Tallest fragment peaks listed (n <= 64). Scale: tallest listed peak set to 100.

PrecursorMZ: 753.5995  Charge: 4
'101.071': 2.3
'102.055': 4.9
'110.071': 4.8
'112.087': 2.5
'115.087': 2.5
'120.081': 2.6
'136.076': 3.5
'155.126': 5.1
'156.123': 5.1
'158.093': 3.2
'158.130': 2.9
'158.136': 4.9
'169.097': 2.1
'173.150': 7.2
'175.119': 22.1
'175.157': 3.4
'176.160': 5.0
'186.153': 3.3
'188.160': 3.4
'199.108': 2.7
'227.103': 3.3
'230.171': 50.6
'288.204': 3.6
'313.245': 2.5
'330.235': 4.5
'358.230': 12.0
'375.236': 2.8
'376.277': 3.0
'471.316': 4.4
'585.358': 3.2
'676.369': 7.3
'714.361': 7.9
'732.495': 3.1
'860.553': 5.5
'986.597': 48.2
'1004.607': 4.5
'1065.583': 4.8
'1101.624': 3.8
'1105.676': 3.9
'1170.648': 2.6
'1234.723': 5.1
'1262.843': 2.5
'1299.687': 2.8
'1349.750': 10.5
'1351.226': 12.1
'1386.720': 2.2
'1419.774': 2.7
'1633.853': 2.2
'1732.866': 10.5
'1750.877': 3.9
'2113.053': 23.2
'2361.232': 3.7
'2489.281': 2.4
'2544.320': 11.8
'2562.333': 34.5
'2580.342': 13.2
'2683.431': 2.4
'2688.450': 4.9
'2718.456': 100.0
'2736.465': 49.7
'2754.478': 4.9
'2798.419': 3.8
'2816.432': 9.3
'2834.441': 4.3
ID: [TMT6plex]-QINYK[TMT6plex]EDS[Phospho]ES[Phospho]DGS[Phospho]QK[TMT6plex]SLR
Probability: 95%
Mass error: -0.2 ppm
Explained intensity: 33%
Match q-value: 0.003
Source protein: Remodeling and spacing factor 1 (RSF1, Q96T23)
Location: 1214-1231
Species: Homo sapiens
Measured neutral mass: 3010.369 Da
Residues the ladder does not order: Y4-K5, S8-S13
Explained peaks: y1 = 175.12, y2 = 288.20, y3 = 375.24, y4 = 732.50, y5 = 860.55, b1 = 358.23, b2 = 471.32, b3 = 585.36, b5 = 1105.68, b6 = 1234.72, b7 = 1349.75, y1-17 = 158.09, y7-98 = 986.60, y8-98 = 1101.62, a1 = 330.24, Q immonium = 101.07, E immonium = 102.06, R-17 immonium = 112.09, Y immonium = 136.08, cleaved tag = 230.17

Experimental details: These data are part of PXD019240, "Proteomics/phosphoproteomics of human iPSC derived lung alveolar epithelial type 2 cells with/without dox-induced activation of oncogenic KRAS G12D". The sample derives from Homo sapiens. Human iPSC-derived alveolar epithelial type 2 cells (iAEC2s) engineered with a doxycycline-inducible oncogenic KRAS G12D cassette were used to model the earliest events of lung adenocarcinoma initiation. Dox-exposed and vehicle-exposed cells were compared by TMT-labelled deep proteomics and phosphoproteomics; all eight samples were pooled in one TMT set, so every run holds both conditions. The sample: strain: iPSC line with NKX2-1 GFP and SFTPC tdTomato reporters; material: iPSC-derived alveolar epithelial type 2 cells; genotype: doxycycline-inducible KRAS G12D in AAVS1; extract: phosphopeptide enrichment; tmt mix: doxycycline vs vehicle. The sample was digested using trypsin. Note that the instrument was Q Exactive HF-X. Processing: isotope clusters collapsed and converted to charge 1; other peaks left as measured.